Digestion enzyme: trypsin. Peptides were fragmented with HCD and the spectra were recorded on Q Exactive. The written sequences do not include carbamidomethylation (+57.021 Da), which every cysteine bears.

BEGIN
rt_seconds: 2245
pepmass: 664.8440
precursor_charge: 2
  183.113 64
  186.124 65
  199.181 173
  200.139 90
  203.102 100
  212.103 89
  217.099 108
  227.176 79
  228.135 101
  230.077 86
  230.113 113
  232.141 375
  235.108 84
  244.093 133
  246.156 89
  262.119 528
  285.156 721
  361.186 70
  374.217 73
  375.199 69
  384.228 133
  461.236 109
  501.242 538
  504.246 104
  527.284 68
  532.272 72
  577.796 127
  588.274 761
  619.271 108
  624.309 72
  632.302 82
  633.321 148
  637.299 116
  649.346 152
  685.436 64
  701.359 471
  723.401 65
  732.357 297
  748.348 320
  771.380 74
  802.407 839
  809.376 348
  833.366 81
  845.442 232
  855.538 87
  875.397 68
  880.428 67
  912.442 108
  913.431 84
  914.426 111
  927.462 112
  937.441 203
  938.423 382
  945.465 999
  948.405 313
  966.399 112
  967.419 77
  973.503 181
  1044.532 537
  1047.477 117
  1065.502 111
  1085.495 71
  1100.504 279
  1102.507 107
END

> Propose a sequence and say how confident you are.
GVQVE[Methyl]TISPGDGR
How sure: 90%

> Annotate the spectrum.
200.139 (VQ-CO internal), 228.135 (VQ internal), 230.077 (GDG internal), 232.141 (y_2), 285.156 (b_3), 384.228 (b_4), 501.242 (y_5), 527.284 (b_5), 577.796 (y_11-H2O^2), 588.274 (y_6), 701.359 (y_7), 723.401 (b_7-H2O), 802.407 (y_8), 927.462 (y_9-H2O), 945.465 (y_9), 1044.532 (y_10)

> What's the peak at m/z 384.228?
m/z: 384.228 | Ion: b_4 | Description: the first 4 residues (GVQV), charge 1+

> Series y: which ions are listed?
y2, y5, y6, y7, y8, y9 and y10.

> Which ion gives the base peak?
At m/z 945.465 the ion is y_9, which denotes the last 9 residues (ETISPGDGR), charge 1+.

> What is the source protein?
Peptidyl-prolyl cis-trans isomerase FKBP1A (FKBP1A, P62942), residues 2 to 14.